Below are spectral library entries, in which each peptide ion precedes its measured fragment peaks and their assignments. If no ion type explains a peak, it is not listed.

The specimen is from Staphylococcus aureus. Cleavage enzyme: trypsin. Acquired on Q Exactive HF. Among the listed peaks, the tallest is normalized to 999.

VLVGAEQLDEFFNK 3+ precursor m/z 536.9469
120.081|999 immonium F,
185.165|872 a2,
129.102|583 y1-H2O,
261.156|526 y2,
213.160|523 b2,
408.224|329 y3,
228.134|305 VGA internal,
258.109|288 GAE internal,
799.364|262 y6,
392.145|246 DEF internal,
147.113|242 y1,
357.177|199 QLD internal,
684.336|190 y5,
555.292|181 y4,
244.129|178 y2-NH3,
130.086|163 y1-NH3,
240.098|163 GAE-H2O internal,
341.218|158 LVGA internal,
270.181|102 LVG internal,
912.448|83 y7,
358.160|82 LDE internal,
243.147|82 y2-H2O,
440.286|76 b5
Confidence: 0.99

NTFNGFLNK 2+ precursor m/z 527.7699
120.081|999 immonium F,
129.102|679 y1-H2O,
86.097|638 immonium L/I,
188.103|530 a2,
261.156|508 y2,
319.140|471 FNG internal,
84.081|339 immonium K-NH3,
87.056|286 a1,
147.113|280 y1,
74.061|269 immonium T,
216.098|252 b2,
374.240|235 y3,
221.129|231 TF-CO internal,
244.129|190 y2-NH3,
198.087|177 b2-H2O,
130.086|175 y1-NH3,
692.373|143 y6,
578.330|135 y5,
231.113|123 TF-H2O internal,
172.072|111 NG internal,
262.119|98 FN internal,
205.097|77 GF internal,
228.134|73 LN internal,
345.156|72 b3-H2O,
177.102|67 GF-CO internal,
243.145|60 y2-H2O,
839.439|58 y7,
675.345|55 y6-NH3,
521.308|55 y4,
199.072|50 b2-NH3,
318.181|49 GFL internal,
432.223|46 NGFL internal,
249.123|45 TF internal
Confidence: 0.99

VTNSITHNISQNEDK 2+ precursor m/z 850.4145
720.316|999 y6,
1185.550|856 y10,
262.140|766 y2,
947.443|713 y8,
833.394|657 y7,
1084.499|595 y9,
384.188|559 b4-H2O,
201.124|491 b2,
867.433|470 b8,
505.226|455 y4,
129.102|445 y1-H2O,
147.113|429 y1,
402.198|428 b4,
173.129|364 a2,
216.098|351 TN internal,
373.172|339 y3-H2O,
297.156|338 b3-H2O,
130.086|333 y1-NH3,
285.119|323 TNS-H2O internal,
239.114|285 TH internal,
353.157|270 THN internal,
202.082|265 NS internal,
980.518|251 b9,
466.241|227 ITHN internal,
315.166|223 b3,
228.135|196 NI internal,
303.130|193 TNS internal,
542.755|181 y9++,
391.183|179 y3,
800.881|177 y14++,
930.419|174 y8-NH3,
183.113|172 b2-H2O,
753.391|169 b7,
633.284|163 y5,
200.140|159 NI-CO internal,
252.109|159 HN internal,
1168.526|157 y10-NH3,
244.093|156 NE internal,
488.199|155 y4-NH3,
616.258|152 y5-NH3,
735.377|146 b7-H2O,
750.356|141 y13++,
226.083|131 NE-H2O internal,
593.279|124 y10++,
1298.636|118 y11,
1385.668|118 y12,
374.204|117 a4,
184.072|114 NS-H2O internal,
174.087|108 NS-CO internal,
365.193|106 HNI internal,
359.120|106 NED internal,
725.395|105 a7,
244.129|104 y2-H2O,
497.272|102 b5-H2O
Confidence: 0.99

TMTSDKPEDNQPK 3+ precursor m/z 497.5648
129.103|999 y1-H2O,
827.391|697 y7,
205.101|631 a2,
244.166|408 y2,
584.230|212 PEDNQ internal,
147.113|179 y1,
233.096|144 b2,
486.268|143 y4,
810.365|111 y7-NH3,
104.053|105 immonium M,
130.087|103 y1-NH3,
414.198|102 y7++,
226.155|101 y2-H2O,
601.295|95 y5,
478.246|80 y8++,
730.338|77 y6,
355.197|74 y3-NH3,
629.800|73 y11++,
456.173|66 PEDN internal,
342.130|66 PED internal,
286.104|65 TSD-H2O internal,
313.151|57 SDK-H2O internal,
469.242|50 y4-NH3,
579.281|44 y10++,
955.486|41 y8,
304.114|38 TSD internal,
354.214|34 y3-H2O,
1070.516|34 y9,
712.329|33 y6-H2O,
331.161|32 SDK internal
Confidence: 0.99